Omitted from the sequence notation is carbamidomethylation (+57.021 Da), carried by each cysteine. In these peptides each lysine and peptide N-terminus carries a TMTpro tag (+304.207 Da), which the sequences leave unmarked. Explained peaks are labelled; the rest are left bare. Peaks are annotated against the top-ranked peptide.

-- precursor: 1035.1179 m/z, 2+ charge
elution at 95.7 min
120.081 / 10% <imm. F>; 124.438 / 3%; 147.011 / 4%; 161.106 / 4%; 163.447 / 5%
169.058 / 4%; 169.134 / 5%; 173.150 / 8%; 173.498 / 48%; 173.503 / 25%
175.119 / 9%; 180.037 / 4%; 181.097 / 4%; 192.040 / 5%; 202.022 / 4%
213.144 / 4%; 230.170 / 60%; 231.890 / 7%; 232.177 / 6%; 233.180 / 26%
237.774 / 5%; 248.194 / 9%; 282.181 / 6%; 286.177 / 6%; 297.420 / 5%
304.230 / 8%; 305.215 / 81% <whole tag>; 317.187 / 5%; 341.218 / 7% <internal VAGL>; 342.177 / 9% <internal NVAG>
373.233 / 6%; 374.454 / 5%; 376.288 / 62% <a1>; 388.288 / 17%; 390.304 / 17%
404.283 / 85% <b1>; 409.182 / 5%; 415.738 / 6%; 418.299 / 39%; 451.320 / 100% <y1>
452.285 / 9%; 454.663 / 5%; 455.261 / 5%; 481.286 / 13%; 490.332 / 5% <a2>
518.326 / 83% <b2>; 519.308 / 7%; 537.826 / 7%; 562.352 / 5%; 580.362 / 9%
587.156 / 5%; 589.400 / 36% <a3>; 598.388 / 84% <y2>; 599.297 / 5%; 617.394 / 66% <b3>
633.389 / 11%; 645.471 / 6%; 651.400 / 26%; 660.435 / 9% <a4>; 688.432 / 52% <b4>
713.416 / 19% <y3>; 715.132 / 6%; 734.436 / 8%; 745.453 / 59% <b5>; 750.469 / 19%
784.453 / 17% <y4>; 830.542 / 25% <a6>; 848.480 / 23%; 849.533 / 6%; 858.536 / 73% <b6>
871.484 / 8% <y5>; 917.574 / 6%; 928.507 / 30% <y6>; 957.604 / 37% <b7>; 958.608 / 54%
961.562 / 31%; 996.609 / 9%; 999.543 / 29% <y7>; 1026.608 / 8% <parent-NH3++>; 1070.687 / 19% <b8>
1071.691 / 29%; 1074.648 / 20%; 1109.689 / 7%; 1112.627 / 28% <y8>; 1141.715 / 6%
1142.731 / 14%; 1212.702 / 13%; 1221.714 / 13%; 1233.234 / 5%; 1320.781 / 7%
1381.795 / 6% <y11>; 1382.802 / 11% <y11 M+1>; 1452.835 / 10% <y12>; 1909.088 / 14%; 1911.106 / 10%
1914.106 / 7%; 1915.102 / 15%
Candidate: VNVAGLVLAGSADFK
Probability: 99%
Could also be: none
Mods: only the fixed ones
Explained intensity: 57%
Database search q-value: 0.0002
Protein: Eukaryotic peptide chain release factor subunit 1 (Etf1, Q5U2Q7)
Species: Rattus norvegicus
Order not shown by the fragments: none

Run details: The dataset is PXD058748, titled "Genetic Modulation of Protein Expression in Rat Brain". organism=Rattus norvegicus. Experimental condition: material: whole brain. Protease for the digest: trypsin. Spectra were recorded on Orbitrap Fusion using HCD fragmentation.